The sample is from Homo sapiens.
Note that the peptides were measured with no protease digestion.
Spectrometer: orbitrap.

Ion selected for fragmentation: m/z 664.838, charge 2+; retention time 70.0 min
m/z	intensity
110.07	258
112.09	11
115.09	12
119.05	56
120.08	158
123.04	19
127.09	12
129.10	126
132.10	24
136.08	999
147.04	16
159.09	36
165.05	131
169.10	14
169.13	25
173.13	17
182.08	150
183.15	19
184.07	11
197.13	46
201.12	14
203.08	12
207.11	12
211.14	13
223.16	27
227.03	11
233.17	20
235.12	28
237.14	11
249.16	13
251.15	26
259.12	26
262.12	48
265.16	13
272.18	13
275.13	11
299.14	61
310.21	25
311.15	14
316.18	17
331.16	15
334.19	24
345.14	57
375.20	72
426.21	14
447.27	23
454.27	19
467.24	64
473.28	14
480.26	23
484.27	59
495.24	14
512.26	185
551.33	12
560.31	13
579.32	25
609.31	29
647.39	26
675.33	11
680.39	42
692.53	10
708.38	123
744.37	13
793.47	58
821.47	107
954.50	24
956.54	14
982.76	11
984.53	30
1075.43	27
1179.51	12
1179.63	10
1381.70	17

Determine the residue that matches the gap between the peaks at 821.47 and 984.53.
Peak-to-peak difference 163.06; matches tyrosine (Y), residue mass 163.06.

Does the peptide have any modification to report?
No modifications to list.

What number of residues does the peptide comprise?
The peptide has 10 residues.

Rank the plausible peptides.
NFLHPVIYYY (0.99)

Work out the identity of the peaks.
imm. H 110.07
imm. F 120.08
imm. Y 136.08
PV-CO internal 169.13
y1 182.08
PV internal 197.13
LH-CO internal 223.16
HP internal 235.12
LH internal 251.15
b2 262.12
PVI internal 310.21
HPV internal 334.19
y2 345.14
b3 375.20
LHPV internal 447.27
PVIY internal 473.28
a4 484.27
b4-NH3 495.24
b4 512.26
b5 609.31
a6 680.39
b6 708.38
a7 793.47
b7 821.47
a8 956.54
b8 984.53